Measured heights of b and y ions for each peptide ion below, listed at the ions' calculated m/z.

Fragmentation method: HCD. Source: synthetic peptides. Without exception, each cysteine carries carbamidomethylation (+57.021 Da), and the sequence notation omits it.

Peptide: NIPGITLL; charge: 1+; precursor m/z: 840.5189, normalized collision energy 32
228.134	100	b2
245.186	30	y2
325.187	70	b3
346.234	50	y3
382.208	70	b4
495.293	30	b5
596.340	40	b6
613.392	999	y6
709.424	40	b7
726.476	20	y7

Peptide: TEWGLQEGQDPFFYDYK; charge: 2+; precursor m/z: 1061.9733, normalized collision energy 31
147.113	110	y1
231.098	240	b2
310.176	370	y2
417.177	90	b3
425.203	290	y3
474.198	400	b4
587.282	150	b5
588.266	380	y4
715.341	60	b6
735.335	250	y5
844.384	60	b7
882.403	60	y6
901.405	20	b8
946.928	80	y15++
979.456	999	y7
1029.464	20	b9
1094.483	200	y8
1144.491	30	b10
1222.542	40	y9
1279.563	350	y10
1408.606	210	y11
1536.664	80	y12
1649.748	20	y13
1706.770	50	y14

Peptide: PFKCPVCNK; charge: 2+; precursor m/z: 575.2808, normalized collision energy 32
147.113	839	y1
245.128	460	b2
421.186	450	y3
453.220	240	y7++
526.754	240	y8++
533.254	210	b4
617.308	829	y5
777.338	999	y6
905.433	729	y7

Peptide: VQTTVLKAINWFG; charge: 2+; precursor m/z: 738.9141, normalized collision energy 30
223.108	460	y2
228.134	999	b2
329.182	230	b3
409.187	80	y3
430.230	60	b4
529.298	100	b5
627.864	70	b11++
835.446	150	y7
841.514	230	b8
948.530	200	y8
954.598	170	b9
1047.599	90	y9
1068.641	280	b10
1148.646	160	y10
1249.694	320	y11
1254.720	130	b11